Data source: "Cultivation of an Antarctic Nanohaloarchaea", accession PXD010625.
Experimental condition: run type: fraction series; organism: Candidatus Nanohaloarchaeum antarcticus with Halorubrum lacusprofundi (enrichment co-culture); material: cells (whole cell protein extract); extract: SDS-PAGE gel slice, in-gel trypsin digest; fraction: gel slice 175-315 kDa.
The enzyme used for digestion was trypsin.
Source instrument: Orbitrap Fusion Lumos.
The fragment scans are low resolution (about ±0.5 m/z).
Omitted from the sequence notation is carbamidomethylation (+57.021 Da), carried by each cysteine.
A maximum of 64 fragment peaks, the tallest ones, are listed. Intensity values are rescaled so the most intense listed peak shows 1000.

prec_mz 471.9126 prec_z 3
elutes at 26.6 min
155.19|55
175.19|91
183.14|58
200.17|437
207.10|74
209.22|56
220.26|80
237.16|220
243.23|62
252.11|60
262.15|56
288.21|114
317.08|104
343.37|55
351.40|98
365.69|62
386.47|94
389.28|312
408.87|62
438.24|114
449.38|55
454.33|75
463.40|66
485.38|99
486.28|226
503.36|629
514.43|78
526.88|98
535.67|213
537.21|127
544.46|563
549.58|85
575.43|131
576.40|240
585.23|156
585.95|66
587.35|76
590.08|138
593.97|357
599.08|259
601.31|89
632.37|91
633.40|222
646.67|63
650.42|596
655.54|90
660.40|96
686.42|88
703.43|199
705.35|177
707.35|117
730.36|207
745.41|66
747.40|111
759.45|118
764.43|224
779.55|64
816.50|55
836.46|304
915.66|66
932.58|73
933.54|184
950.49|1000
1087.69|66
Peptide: NIVHNGEFNTIR - 99%
Modified residues: none; Cleavages seen: 10 of 11
Peak identities: y1 175.19, a2 200.17, y4^2 252.11, y2 288.21, y3 389.28, y4-18 485.38, y4-17 486.28, y4 503.36, y9^2 544.46, y10^2 593.97, y5-18 632.37, y5-17 633.40, y5 650.42, b7-17 747.40, b7 764.43, y6 779.55, y7 836.46, y8-18 932.58, y8 950.49, y9 1087.69